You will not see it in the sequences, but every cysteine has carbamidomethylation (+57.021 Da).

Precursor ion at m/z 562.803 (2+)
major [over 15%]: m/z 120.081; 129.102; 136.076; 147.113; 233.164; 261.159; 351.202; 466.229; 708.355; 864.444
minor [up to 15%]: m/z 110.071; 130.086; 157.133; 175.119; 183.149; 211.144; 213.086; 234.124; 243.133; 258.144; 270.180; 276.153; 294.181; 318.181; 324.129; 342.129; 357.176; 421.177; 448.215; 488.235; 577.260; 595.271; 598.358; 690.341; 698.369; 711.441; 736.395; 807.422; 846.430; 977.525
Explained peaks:
y1 +K: 147.113
y2 +F: 294.181
y3 +G: 351.202
y4 +N[+0.9840]: 466.229
y5 +E: 595.271
y6 +I: 708.355
y7 +V: 807.422
y8 +G: 864.444
y9 +L: 977.525
b2 +FL: 261.159
b3 +G: 318.181
y1-H2O: 129.102
y1-NH3: 130.086
y5-H2O: 577.260
y6-H2O: 690.341
y8-H2O: 846.430
a2: 233.164
IE internal: 243.133
LGV internal: 270.180
F immonium: 120.081
Rank 1: FLGVIEN[+0.9840]GFK
P(correct): 0.50
Next best: FLGVLEN[+0.9840]GFK (0.50)
The I/L forms fit the peaks equally well.

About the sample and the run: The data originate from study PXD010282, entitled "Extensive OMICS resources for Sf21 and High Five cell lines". Organisms in this study: Spodoptera frugiperda and Trichoplusia ni. Conditions of this sample: strain: Sf21; material: cells; extract: tryptic peptides, high pH reversed-phase prefractionated; method: MaxQuant Andromeda peak list, HCD FTMS. Digestion was done with trypsin. The software merged each recognised isotope cluster into one peak at charge 1.